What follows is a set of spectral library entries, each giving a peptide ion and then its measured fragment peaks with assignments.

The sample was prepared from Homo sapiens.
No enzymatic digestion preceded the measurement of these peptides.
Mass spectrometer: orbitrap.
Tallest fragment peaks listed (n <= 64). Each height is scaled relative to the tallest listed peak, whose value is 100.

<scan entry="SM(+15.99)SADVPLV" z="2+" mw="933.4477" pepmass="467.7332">
<peaks>
  <p mz="70.034" intensity="2"/>
  <p mz="70.066" intensity="100" ion="P immonium"/>
  <p mz="72.082" intensity="41" ion="V immonium"/>
  <p mz="74.007" intensity="3"/>
  <p mz="83.061" intensity="3"/>
  <p mz="84.045" intensity="12"/>
  <p mz="86.097" intensity="43" ion="L/I immonium"/>
  <p mz="91.055" intensity="4"/>
  <p mz="102.056" intensity="13"/>
  <p mz="110.072" intensity="88"/>
  <p mz="118.087" intensity="26" ion="y1"/>
  <p mz="119.050" intensity="7"/>
  <p mz="123.044" intensity="5"/>
  <p mz="130.051" intensity="2"/>
  <p mz="136.076" intensity="68"/>
  <p mz="136.086" intensity="3"/>
  <p mz="138.067" intensity="3"/>
  <p mz="147.044" intensity="3"/>
  <p mz="152.082" intensity="2"/>
  <p mz="154.050" intensity="7"/>
  <p mz="165.055" intensity="31"/>
  <p mz="179.094" intensity="2"/>
  <p mz="182.082" intensity="31"/>
  <p mz="183.150" intensity="17"/>
  <p mz="197.104" intensity="3"/>
  <p mz="200.038" intensity="2"/>
  <p mz="211.145" intensity="16"/>
  <p mz="225.099" intensity="12"/>
  <p mz="231.171" intensity="9" ion="y2"/>
  <p mz="235.076" intensity="11" ion="b2"/>
  <p mz="247.110" intensity="9"/>
  <p mz="273.152" intensity="7"/>
  <p mz="274.104" intensity="3" ion="internal SAD"/>
  <p mz="293.114" intensity="9"/>
  <p mz="304.095" intensity="2" ion="b3-H2O"/>
  <p mz="328.222" intensity="10" ion="y3"/>
  <p mz="375.132" intensity="5" ion="b4-H2O"/>
  <p mz="397.640" intensity="3"/>
  <p mz="421.137" intensity="3" ion="internal M(+15.99)SAD"/>
  <p mz="438.697" intensity="2"/>
  <p mz="481.245" intensity="4"/>
  <p mz="488.223" intensity="2"/>
  <p mz="490.161" intensity="15" ion="b5-H2O"/>
  <p mz="508.171" intensity="15" ion="b5"/>
  <p mz="508.725" intensity="3"/>
  <p mz="525.228" intensity="4"/>
  <p mz="536.222" intensity="3"/>
  <p mz="543.239" intensity="5" ion="b6-CH4SO"/>
  <p mz="545.237" intensity="4"/>
  <p mz="561.234" intensity="5"/>
  <p mz="571.216" intensity="5"/>
  <p mz="579.245" intensity="6" ion="a6"/>
  <p mz="589.231" intensity="14" ion="b6-H2O"/>
  <p mz="601.252" intensity="2"/>
  <p mz="605.232" intensity="2"/>
  <p mz="607.244" intensity="18" ion="b6"/>
  <p mz="610.251" intensity="3"/>
  <p mz="780.052" intensity="2"/>
  <p mz="818.271" intensity="6"/>
  <p mz="989.466" intensity="15"/>
  <p mz="1044.459" intensity="4"/>
  <p mz="1062.474" intensity="5"/>
  <p mz="1072.451" intensity="12"/>
  <p mz="1090.463" intensity="23"/>
</peaks>
</scan>
Certainty: high

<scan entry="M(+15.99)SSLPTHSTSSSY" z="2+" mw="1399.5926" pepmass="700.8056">
<peaks>
  <p mz="110.072" intensity="15" ion="H immonium"/>
  <p mz="136.076" intensity="34" ion="Y immonium"/>
  <p mz="143.082" intensity="10"/>
  <p mz="147.077" intensity="6" ion="internal SS-CO"/>
  <p mz="153.066" intensity="9"/>
  <p mz="157.062" intensity="8" ion="internal SS-H2O"/>
  <p mz="165.055" intensity="20"/>
  <p mz="171.077" intensity="12" ion="b2-CH4SO"/>
  <p mz="175.072" intensity="9" ion="internal SS"/>
  <p mz="182.082" intensity="67" ion="y1"/>
  <p mz="207.080" intensity="34" ion="a2"/>
  <p mz="217.064" intensity="10" ion="b2-H2O"/>
  <p mz="223.108" intensity="12"/>
  <p mz="235.075" intensity="98" ion="b2"/>
  <p mz="251.103" intensity="9" ion="y2-H2O"/>
  <p mz="258.109" intensity="7" ion="b3-CH4SO"/>
  <p mz="269.114" intensity="54" ion="y2"/>
  <p mz="270.146" intensity="6"/>
  <p mz="286.086" intensity="9"/>
  <p mz="304.097" intensity="55" ion="b3-H2O"/>
  <p mz="320.124" intensity="6"/>
  <p mz="322.107" intensity="25" ion="b3"/>
  <p mz="336.167" intensity="9" ion="internal PTH"/>
  <p mz="389.186" intensity="8"/>
  <p mz="399.169" intensity="8"/>
  <p mz="407.197" intensity="6" ion="a4"/>
  <p mz="417.181" intensity="22" ion="b4-H2O"/>
  <p mz="423.198" intensity="10" ion="internal PTHS"/>
  <p mz="435.190" intensity="6" ion="b4"/>
  <p mz="470.712" intensity="10" ion="b9-H2O²⁺"/>
  <p mz="505.227" intensity="6"/>
  <p mz="514.229" intensity="8" ion="b5-H2O"/>
  <p mz="524.246" intensity="8" ion="internal PTHST"/>
  <p mz="548.743" intensity="11"/>
  <p mz="593.267" intensity="13"/>
  <p mz="611.281" intensity="13" ion="internal PTHSTS"/>
  <p mz="662.290" intensity="8"/>
  <p mz="664.801" intensity="15"/>
  <p mz="680.302" intensity="15"/>
  <p mz="698.311" intensity="11"/>
  <p mz="706.352" intensity="6" ion="b7-CH4SO"/>
  <p mz="712.322" intensity="7"/>
  <p mz="749.320" intensity="8"/>
  <p mz="767.334" intensity="13"/>
  <p mz="768.321" intensity="14" ion="y7"/>
  <p mz="775.372" intensity="6"/>
  <p mz="785.344" intensity="12"/>
  <p mz="793.382" intensity="6" ion="b8-CH4SO"/>
  <p mz="857.380" intensity="7" ion="b8"/>
  <p mz="862.413" intensity="6"/>
  <p mz="880.412" intensity="8"/>
  <p mz="930.393" intensity="15"/>
  <p mz="940.422" intensity="7" ion="b9-H2O"/>
  <p mz="948.411" intensity="17" ion="y9-H2O"/>
  <p mz="958.429" intensity="9" ion="b9"/>
  <p mz="963.456" intensity="5"/>
  <p mz="966.419" intensity="100" ion="y9"/>
  <p mz="1011.467" intensity="13"/>
  <p mz="1027.452" intensity="7" ion="b10-H2O"/>
  <p mz="1045.460" intensity="6" ion="b10"/>
  <p mz="1079.503" intensity="17" ion="y10"/>
  <p mz="1114.485" intensity="11" ion="b11-H2O"/>
  <p mz="1166.533" intensity="15" ion="y11"/>
  <p mz="1253.558" intensity="5" ion="y12"/>
</peaks>
</scan>
Certainty: high

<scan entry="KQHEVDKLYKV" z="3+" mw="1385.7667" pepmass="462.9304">
<peaks>
  <p mz="102.056" intensity="6" ion="E immonium"/>
  <p mz="110.072" intensity="16" ion="H immonium"/>
  <p mz="118.087" intensity="13" ion="y1"/>
  <p mz="129.103" intensity="100"/>
  <p mz="136.076" intensity="16" ion="Y immonium"/>
  <p mz="147.113" intensity="4"/>
  <p mz="171.078" intensity="4"/>
  <p mz="213.514" intensity="4"/>
  <p mz="221.104" intensity="4"/>
  <p mz="222.124" intensity="4"/>
  <p mz="226.120" intensity="5"/>
  <p mz="235.075" intensity="5"/>
  <p mz="240.135" intensity="6" ion="b2-NH3"/>
  <p mz="244.130" intensity="5" ion="internal DK"/>
  <p mz="246.182" intensity="14" ion="y2"/>
  <p mz="249.098" intensity="10" ion="internal HE-H2O"/>
  <p mz="253.622" intensity="5" ion="b4-NH3²⁺"/>
  <p mz="257.162" intensity="4" ion="b2"/>
  <p mz="267.109" intensity="7" ion="internal HE"/>
  <p mz="292.166" intensity="15" ion="internal YK"/>
  <p mz="297.673" intensity="5"/>
  <p mz="310.176" intensity="5"/>
  <p mz="377.195" intensity="4" ion="b3-NH3"/>
  <p mz="378.144" intensity="5"/>
  <p mz="394.221" intensity="10" ion="b3"/>
  <p mz="395.167" intensity="4" ion="internal QHE"/>
  <p mz="409.246" intensity="8" ion="y3"/>
  <p mz="423.165" intensity="4"/>
  <p mz="424.230" intensity="6" ion="b7-H2O²⁺"/>
  <p mz="430.090" intensity="6"/>
  <p mz="433.232" intensity="5" ion="b7²⁺"/>
  <p mz="445.179" intensity="4"/>
  <p mz="457.255" intensity="8" ion="parent-NH3³⁺"/>
  <p mz="489.772" intensity="5" ion="b8²⁺"/>
  <p mz="493.281" intensity="4"/>
  <p mz="506.238" intensity="7" ion="b4-NH3"/>
  <p mz="516.283" intensity="4"/>
  <p mz="520.279" intensity="4" ion="internal DKLY"/>
  <p mz="522.331" intensity="5" ion="y4"/>
  <p mz="523.265" intensity="7" ion="b4"/>
  <p mz="557.308" intensity="5" ion="y9-NH3²⁺"/>
  <p mz="562.300" intensity="5" ion="b9-H2O²⁺"/>
  <p mz="562.791" intensity="6" ion="b9-NH3²⁺"/>
  <p mz="565.815" intensity="8" ion="y9²⁺"/>
  <p mz="567.315" intensity="4"/>
  <p mz="577.309" intensity="9"/>
  <p mz="620.845" intensity="5" ion="y10-H2O²⁺"/>
  <p mz="621.331" intensity="8" ion="y10-NH3²⁺"/>
  <p mz="648.374" intensity="5"/>
  <p mz="704.374" intensity="5"/>
  <p mz="719.053" intensity="10"/>
  <p mz="720.336" intensity="4" ion="b6-NH3"/>
  <p mz="737.356" intensity="5" ion="b6"/>
  <p mz="765.458" intensity="9" ion="y6"/>
  <p mz="960.512" intensity="8"/>
  <p mz="978.529" intensity="4" ion="b8"/>
  <p mz="1013.541" intensity="9"/>
  <p mz="1106.574" intensity="5"/>
  <p mz="1141.594" intensity="15" ion="b9"/>
  <p mz="1234.661" intensity="4"/>
  <p mz="1252.675" intensity="15" ion="b10-NH3"/>
  <p mz="1269.682" intensity="6" ion="b10"/>
  <p mz="1287.707" intensity="12"/>
  <p mz="1386.777" intensity="23" ion="parent"/>
</peaks>
</scan>
Certainty: high

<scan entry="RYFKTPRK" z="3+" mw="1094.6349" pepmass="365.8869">
<peaks>
  <p mz="84.045" intensity="7"/>
  <p mz="84.081" intensity="50" ion="K-NH3 immonium"/>
  <p mz="86.097" intensity="7"/>
  <p mz="120.081" intensity="27" ion="F immonium"/>
  <p mz="122.082" intensity="2"/>
  <p mz="129.103" intensity="73" ion="y1-H2O"/>
  <p mz="136.076" intensity="4" ion="Y immonium"/>
  <p mz="151.087" intensity="5"/>
  <p mz="157.109" intensity="6"/>
  <p mz="167.119" intensity="5"/>
  <p mz="175.119" intensity="5"/>
  <p mz="185.129" intensity="5"/>
  <p mz="216.050" intensity="7"/>
  <p mz="223.167" intensity="5"/>
  <p mz="229.148" intensity="5"/>
  <p mz="233.129" intensity="3"/>
  <p mz="254.161" intensity="12" ion="internal PR"/>
  <p mz="272.173" intensity="34"/>
  <p mz="275.151" intensity="7"/>
  <p mz="276.173" intensity="3" ion="internal FK"/>
  <p mz="292.177" intensity="11" ion="a2"/>
  <p mz="298.172" intensity="2" ion="b4²⁺"/>
  <p mz="303.146" intensity="5" ion="b2-NH3"/>
  <p mz="303.212" intensity="4" ion="y2"/>
  <p mz="317.184" intensity="7"/>
  <p mz="320.173" intensity="27" ion="b2"/>
  <p mz="326.682" intensity="5"/>
  <p mz="329.194" intensity="7"/>
  <p mz="330.082" intensity="14"/>
  <p mz="339.690" intensity="8" ion="b5-H2O²⁺"/>
  <p mz="340.182" intensity="4" ion="b5-NH3²⁺"/>
  <p mz="348.091" intensity="100"/>
  <p mz="349.936" intensity="8"/>
  <p mz="351.211" intensity="4"/>
  <p mz="355.209" intensity="3" ion="internal TPR"/>
  <p mz="357.228" intensity="4"/>
  <p mz="367.947" intensity="4"/>
  <p mz="373.220" intensity="11"/>
  <p mz="382.257" intensity="5" ion="y3-H2O"/>
  <p mz="383.241" intensity="8" ion="y3-NH3"/>
  <p mz="400.268" intensity="85" ion="y3"/>
  <p mz="439.246" intensity="39" ion="a3"/>
  <p mz="449.230" intensity="2" ion="b3-H2O"/>
  <p mz="457.289" intensity="11"/>
  <p mz="466.271" intensity="11" ion="b7-H2O²⁺"/>
  <p mz="467.241" intensity="34" ion="b3"/>
  <p mz="483.305" intensity="35" ion="y4-H2O"/>
  <p mz="484.274" intensity="35"/>
  <p mz="484.783" intensity="3"/>
  <p mz="501.316" intensity="44" ion="y4"/>
  <p mz="547.341" intensity="3"/>
  <p mz="578.309" intensity="8" ion="b4-NH3"/>
  <p mz="595.336" intensity="47" ion="b4"/>
  <p mz="621.858" intensity="6"/>
  <p mz="629.408" intensity="5" ion="y5"/>
  <p mz="634.348" intensity="50"/>
  <p mz="660.363" intensity="4"/>
  <p mz="668.384" intensity="13"/>
  <p mz="696.383" intensity="36" ion="b5"/>
  <p mz="949.539" intensity="6" ion="b7"/>
  <p mz="967.547" intensity="14"/>
  <p mz="1060.607" intensity="8"/>
  <p mz="1077.632" intensity="29"/>
  <p mz="1095.646" intensity="42" ion="parent"/>
</peaks>
</scan>
Certainty: high